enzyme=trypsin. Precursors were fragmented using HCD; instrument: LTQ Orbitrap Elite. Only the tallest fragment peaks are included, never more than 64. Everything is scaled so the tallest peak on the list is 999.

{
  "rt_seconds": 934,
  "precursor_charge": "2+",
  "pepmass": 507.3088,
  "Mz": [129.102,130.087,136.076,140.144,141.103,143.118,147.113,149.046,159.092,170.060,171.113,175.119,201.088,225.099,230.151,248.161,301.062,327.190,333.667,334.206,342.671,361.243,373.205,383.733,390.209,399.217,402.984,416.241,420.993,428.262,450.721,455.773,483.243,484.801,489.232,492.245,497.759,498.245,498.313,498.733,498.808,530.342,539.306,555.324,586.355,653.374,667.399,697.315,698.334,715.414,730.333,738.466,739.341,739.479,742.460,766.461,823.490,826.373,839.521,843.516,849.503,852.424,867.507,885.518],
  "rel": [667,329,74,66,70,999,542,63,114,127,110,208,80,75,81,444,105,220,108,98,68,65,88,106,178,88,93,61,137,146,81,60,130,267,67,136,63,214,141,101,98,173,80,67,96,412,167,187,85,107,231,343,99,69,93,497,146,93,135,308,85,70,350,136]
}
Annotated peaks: y1 +K at 147.113 | y2 +T at 248.161 | y3 +L at 361.243 | y5 +PQ at 586.355 | y6 +R at 742.460 | b1 +[Carbamidomethyl]-L at 171.113 | b3 +TR at 428.262 | b5 +PQ at 653.374 | b5(2+) at 327.190 | b6 +L at 766.461 | b6(2+) at 383.733 | b7 +T at 867.507 | y1-H2O at 129.102 | y1-NH3 at 130.087 | y2-H2O at 230.151 | b7-H2O at 849.503 | a1 at 143.118 | a6 at 738.466
Call: [Carbamidomethyl]-LTRPQLTK
Conf.: highly likely
PTMs: carbamidomethylation on the N-terminus
Calculated mass: 1012.6029 Da
Precursor neutral mass: 1012.603 Da